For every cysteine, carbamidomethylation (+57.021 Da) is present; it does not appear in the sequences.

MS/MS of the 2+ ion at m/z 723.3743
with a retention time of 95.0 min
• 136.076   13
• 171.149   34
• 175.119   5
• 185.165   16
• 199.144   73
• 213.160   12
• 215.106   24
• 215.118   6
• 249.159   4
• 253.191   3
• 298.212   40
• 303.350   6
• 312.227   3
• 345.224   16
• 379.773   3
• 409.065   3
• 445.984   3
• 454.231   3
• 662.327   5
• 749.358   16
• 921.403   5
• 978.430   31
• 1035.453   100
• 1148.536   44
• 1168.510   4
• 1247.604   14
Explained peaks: {"y1": 175.119, "y3": 345.224, "y6": 662.327, "y7": 749.358, "y9": 921.403, "y10": 978.430, "y11": 1035.453, "y12": 1148.536, "y13": 1247.604, "b2": 199.144, "b3": 298.212, "a2": 171.149, "int. VL-CO": 185.165, "int. VL": 213.160, "int. VVL": 312.227}
Proposed sequence: VVVLGGGDSAMDAVR
Match probability: 0.99
Could also be: none in contention
PTMs: none
Calculated monoisotopic mass: 1444.7344 Da
Precursor error: -0.3 ppm
Matched intensity: 85%
Bond coverage: 9 of 14

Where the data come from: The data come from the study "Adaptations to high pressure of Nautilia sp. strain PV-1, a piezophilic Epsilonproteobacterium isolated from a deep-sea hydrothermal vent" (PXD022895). Origin (species): Nautilia sp. PV-1. Cells lysed in Laemmli buffer with sonication and urea, SDS-PAGE gel bands trypsin-digested, peptides desalted on a precolumn and separated on a 75 µm nano column; label-free spectral counting on Q Exactive HF with nanoelectrospray. Recorded for this sample: strain: PV-1; material: cells; genome: NZ_CP026530. Digest: trypsin. The instrument used was Q Exactive HF.